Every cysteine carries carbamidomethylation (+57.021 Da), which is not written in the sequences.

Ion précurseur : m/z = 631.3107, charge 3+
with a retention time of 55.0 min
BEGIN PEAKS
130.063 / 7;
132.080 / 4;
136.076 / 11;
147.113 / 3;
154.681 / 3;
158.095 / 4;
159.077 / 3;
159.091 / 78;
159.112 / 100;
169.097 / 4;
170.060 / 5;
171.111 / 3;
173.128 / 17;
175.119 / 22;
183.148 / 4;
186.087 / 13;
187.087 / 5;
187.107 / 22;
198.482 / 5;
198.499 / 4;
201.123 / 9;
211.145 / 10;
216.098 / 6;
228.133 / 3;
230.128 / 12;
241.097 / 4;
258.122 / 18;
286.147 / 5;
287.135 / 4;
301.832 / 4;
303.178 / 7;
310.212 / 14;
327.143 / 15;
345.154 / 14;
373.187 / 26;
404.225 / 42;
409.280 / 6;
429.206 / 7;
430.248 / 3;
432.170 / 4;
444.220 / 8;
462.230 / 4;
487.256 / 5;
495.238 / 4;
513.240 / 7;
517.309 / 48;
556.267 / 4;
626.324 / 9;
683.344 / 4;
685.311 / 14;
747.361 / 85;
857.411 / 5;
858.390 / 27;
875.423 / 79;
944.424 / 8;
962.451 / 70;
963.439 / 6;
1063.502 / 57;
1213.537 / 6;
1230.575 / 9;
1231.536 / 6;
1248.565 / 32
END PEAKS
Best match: SVWASLGQTSQDDLTQR
Confidence: confident
PTMs: none
Precursor error: +1.6 ppm
Explained intensity: 82%
Bonds covered: 11 of 16
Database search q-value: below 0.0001
Protein's organism: Sordaria macrospora
Observed mass: 1890.910 Da
Stretches of unproven order: S1-V2, S5-Q8
Ion assignments: 158.095 y1-NH3 | 159.077 int(AS) | 159.091 W immonium | 159.112 a2 | 169.097 b2-H2O | 171.111 int(LG) | 173.128 int(SL-CO) | 175.119 y1 | 186.087 int(GQ) | 187.107 b2 | 201.123 int(SL) | 216.098 int(SQ) | 230.128 int(WA-CO) | 258.122 int(WA) | 286.147 y2-NH3 | 287.135 int(GQT) | 303.178 y2 | 327.143 int(WAS-H2O) | 345.154 int(WAS) | 373.187 b3 | 404.225 y3 | 429.206 y7-H2O(2+) | 432.170 int(TSQD) | 444.220 b4 | 513.240 b5-H2O | 517.309 y4 | 626.324 b6-H2O | 683.344 b7-H2O | 747.361 y6 | 857.411 y7-H2O | 858.390 y7-NH3 | 875.423 y7 | 962.451 y8 | 1063.502 y9 | 1230.575 y11-H2O

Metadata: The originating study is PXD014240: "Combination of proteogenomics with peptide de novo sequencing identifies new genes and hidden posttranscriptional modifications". The sample originates from Sordaria macrospora. Sample conditions: strain: R19027 (wild type); genotype: wild type; genome: PRJNA391581; material: mycelium; time: 7 days; medium: BMM liquid medium; method: trypsin digestion, pH 8. Digestion enzyme: trypsin.